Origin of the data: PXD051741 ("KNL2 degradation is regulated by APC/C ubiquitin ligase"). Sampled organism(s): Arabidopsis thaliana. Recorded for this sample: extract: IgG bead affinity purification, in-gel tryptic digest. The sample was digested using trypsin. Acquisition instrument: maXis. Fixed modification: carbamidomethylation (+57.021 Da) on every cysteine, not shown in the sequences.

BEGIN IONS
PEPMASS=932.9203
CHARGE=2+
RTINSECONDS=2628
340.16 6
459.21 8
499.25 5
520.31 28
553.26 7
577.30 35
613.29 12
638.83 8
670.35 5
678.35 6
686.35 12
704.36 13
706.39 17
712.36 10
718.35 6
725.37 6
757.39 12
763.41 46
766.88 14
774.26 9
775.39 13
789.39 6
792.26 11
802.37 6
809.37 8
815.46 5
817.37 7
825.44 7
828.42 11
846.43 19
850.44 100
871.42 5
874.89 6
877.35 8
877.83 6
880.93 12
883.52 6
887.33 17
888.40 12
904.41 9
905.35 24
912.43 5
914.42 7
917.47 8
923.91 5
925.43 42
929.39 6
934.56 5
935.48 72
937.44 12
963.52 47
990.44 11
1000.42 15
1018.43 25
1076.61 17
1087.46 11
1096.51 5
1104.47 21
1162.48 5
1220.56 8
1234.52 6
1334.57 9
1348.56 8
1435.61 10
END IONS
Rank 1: DTELWGDDAADFKPER (prob. 60%)
Labelled peaks:
- 459.21: b4
- 1220.56: y11
- 923.91: prec-H2O²⁺